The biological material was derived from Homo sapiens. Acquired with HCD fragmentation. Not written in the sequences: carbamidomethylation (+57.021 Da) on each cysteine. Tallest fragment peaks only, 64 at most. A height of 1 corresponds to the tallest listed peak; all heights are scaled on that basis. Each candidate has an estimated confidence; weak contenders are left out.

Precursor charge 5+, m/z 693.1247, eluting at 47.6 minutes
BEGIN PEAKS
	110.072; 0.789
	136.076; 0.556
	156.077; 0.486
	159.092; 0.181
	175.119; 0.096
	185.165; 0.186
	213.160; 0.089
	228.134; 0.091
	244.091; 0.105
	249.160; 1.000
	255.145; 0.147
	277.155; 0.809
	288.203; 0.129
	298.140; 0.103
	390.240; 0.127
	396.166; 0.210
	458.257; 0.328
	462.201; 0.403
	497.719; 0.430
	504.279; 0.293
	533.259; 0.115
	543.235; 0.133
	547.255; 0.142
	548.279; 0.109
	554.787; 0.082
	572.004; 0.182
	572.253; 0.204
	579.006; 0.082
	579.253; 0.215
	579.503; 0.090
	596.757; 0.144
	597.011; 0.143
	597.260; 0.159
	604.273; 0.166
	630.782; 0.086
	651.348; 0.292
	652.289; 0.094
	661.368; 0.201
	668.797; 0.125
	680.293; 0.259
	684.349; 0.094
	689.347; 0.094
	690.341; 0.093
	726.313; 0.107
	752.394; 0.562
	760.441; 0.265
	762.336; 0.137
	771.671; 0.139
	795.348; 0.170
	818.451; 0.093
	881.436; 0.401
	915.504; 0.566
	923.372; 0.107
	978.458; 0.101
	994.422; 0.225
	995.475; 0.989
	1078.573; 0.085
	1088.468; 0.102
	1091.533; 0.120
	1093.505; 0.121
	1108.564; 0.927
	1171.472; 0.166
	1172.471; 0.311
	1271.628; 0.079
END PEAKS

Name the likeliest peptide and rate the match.
[-17.0265]-QFHFHWGAVNEGGSEHTVDGHAYPAELHLVH 99%

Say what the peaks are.
110.072 imm(H) | 915.504 y8 | 136.076 imm(Y) | 156.077 y1 | 497.719 b8 2+ | 462.201 b7 2+ | 458.257 y8 2+ | 680.293 b5 | 994.422 b8 | 396.166 b3 | 661.368 int(PAELHL) | 159.092 imm(W) | 795.348 b22 3+ | 604.273 b10 2+ | 255.145 y2 | 547.255 b9 2+ | 771.671 b21 3+ | 543.235 b4 | 668.797 b11 2+ | 1093.505 b9 | 548.279 int(PAELH) | 244.091 int(EGG) | 298.140 int(PAE) | 1088.468 b20 2+ | 818.451 y7 | 228.134 int(GAV) | 1078.573 y9

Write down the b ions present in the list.
b3, b4, b5, b7, b8, b9, b10, b11, b20, b21 and b22.

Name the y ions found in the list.
y1, y2, y7, y8 and y9.